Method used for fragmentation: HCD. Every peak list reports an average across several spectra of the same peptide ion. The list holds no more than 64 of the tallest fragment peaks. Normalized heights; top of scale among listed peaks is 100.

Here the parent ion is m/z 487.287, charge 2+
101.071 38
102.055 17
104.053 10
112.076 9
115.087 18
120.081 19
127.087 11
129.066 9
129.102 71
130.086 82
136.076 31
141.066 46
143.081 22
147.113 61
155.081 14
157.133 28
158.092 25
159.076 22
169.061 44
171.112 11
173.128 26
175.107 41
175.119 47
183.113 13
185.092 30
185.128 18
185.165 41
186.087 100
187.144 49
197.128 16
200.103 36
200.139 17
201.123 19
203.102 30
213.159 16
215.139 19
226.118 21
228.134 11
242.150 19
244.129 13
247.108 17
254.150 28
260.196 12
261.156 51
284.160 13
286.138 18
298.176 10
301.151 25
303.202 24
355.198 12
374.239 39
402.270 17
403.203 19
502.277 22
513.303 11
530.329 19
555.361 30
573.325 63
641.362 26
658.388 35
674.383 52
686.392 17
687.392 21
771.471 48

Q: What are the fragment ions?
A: 147.113: y1 +K | 303.202: y3 +GV | 402.270: y4 +V | 530.329: y5 +Q | 658.388: y6 +Q | 771.471: y7 +L | 203.102: b2 +TT | 129.102: y1-H2O | 130.086: y1-NH3 | 513.303: y5-NH3 | 641.362: y6-NH3 | 185.092: b2-H2O | 298.176: b3-H2O | 175.107: a2 | 101.071: immonium Q

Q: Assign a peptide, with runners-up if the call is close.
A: TTLQQVGVK
Assignment confidence: 99%
Competing matches: none

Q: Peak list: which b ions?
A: b2.